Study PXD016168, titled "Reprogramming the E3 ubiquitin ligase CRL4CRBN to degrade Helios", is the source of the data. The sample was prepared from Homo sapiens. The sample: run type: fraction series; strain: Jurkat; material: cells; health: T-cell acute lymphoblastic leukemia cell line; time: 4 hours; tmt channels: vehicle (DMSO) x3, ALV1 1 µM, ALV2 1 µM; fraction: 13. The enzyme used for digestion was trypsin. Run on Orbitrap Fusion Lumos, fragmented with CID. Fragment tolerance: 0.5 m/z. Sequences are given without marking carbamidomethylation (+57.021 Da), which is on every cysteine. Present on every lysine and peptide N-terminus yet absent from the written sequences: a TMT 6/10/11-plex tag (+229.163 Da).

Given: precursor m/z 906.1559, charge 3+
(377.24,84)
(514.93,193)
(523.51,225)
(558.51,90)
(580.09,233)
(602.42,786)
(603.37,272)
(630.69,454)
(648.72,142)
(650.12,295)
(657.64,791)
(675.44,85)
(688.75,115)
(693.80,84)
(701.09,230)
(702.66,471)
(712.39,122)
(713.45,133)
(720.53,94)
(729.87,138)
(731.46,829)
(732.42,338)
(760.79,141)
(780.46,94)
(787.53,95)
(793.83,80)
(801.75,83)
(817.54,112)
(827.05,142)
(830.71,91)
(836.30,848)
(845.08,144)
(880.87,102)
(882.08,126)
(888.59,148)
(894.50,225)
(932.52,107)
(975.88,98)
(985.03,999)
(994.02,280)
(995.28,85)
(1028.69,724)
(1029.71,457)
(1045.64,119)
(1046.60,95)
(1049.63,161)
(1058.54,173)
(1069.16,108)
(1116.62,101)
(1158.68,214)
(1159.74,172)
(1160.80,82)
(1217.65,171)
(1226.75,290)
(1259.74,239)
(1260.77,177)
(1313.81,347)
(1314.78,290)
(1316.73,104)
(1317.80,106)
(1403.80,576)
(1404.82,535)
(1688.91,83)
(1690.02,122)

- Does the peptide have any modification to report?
  No, none.

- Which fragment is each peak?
  602.42 -> y3 | 731.46 -> y4 | 1028.69 -> y7 | 514.93 -> y7^2 | 558.51 -> y8^2 | 1313.81 -> y10 | 657.64 -> y10^2 | 701.09 -> y11^2 | 729.87 -> y12^2 | 675.44 -> b4 | 932.52 -> b6 | 1045.64 -> b7 | 523.51 -> b7^2 | 1158.68 -> b8 | 1259.74 -> b9 | 630.69 -> b9^2 | 1316.73 -> b10 | 1403.80 -> b11 | 702.66 -> b11^2 | 801.75 -> b13^2 | 1688.91 -> b14 | 845.08 -> b14^2 | 713.45 -> y4-H2O | 720.53 -> y12-H2O^2 | 787.53 -> b5-NH3 | 650.12 -> b10-H2O^2 | 836.30 -> y14^2 or b14-H2O^2 | 603.37 -> y3+i | 732.42 -> y4+i | 1029.71 -> y7+i | 1046.60 -> b7+i | 1159.74 -> b8+i | 1260.77 -> b9+i | 1314.78 -> y10+i | 1317.80 -> b10+i | 1404.82 -> b11+i

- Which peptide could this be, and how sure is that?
  1) NMTVEQLLTGSPTSPTVEPEK [99%]

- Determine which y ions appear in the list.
  y3, y4, y7, y8, y10, y11 and y12.